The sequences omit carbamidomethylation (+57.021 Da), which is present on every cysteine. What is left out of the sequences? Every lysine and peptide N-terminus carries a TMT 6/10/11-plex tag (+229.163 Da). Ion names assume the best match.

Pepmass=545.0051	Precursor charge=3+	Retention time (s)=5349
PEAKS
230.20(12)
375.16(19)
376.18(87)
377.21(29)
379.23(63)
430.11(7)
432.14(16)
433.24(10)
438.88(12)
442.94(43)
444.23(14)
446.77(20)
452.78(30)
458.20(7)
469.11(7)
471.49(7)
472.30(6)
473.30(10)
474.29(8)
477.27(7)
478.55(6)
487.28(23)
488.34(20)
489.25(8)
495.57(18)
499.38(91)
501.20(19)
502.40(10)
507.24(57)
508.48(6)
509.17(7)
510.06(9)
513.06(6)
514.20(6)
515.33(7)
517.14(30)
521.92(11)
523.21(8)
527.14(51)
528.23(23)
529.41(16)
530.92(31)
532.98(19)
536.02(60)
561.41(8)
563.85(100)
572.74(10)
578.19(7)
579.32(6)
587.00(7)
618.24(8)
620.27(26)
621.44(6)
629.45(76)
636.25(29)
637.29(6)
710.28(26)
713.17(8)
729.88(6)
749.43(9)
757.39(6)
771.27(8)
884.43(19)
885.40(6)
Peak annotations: {"375.16": "y4^2+", "376.18": "y1", "377.21": "y1 13C", "432.14": "y5^2+", "442.94": "b6^2+", "444.23": "a2", "499.38": "b7^2+", "507.24": "y2", "563.85": "b8^2+", "618.24": "y3-18", "620.27": "b9-18^2+", "629.45": "b9^2+", "636.25": "y3", "637.29": "y3 13C", "749.43": "y4", "771.27": "b5", "884.43": "b6", "885.40": "b6 13C"}
Hits:
1. ELSVLLLEMK: 99%
Formula: C69[13C]8H135N13[15N]2O20S
Bond coverage: 5 of 9
Taxon: Sus scrofa

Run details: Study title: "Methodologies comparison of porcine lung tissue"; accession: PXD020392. Source species: Sus scrofa domesticus. Protease used: trypsin. Instrument and fragmentation method: Orbitrap Fusion Lumos, CID. Fragment tolerance: 0.5 m/z.